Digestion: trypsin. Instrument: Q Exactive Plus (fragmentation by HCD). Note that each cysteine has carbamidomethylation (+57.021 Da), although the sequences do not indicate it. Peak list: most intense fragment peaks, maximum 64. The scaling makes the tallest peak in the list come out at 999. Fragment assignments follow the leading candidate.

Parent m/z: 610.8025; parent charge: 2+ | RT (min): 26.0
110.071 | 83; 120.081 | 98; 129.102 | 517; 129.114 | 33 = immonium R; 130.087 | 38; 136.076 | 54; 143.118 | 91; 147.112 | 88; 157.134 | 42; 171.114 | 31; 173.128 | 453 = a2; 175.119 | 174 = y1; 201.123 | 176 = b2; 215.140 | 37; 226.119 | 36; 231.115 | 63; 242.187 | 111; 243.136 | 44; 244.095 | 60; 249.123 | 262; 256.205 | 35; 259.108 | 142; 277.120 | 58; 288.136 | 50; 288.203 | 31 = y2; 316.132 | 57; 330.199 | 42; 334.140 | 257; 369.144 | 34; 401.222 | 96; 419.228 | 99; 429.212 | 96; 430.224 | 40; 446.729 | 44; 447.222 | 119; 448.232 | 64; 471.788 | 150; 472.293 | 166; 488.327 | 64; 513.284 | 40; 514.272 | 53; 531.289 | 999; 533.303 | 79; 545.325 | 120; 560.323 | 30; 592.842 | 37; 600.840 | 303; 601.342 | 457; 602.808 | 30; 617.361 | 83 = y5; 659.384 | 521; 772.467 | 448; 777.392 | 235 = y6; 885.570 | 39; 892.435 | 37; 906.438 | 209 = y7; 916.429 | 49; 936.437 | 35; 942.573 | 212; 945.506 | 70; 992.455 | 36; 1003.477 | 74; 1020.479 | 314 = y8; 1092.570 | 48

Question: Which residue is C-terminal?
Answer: R, that is, arginine.

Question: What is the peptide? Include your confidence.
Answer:
1) SLNECESLLR	0.99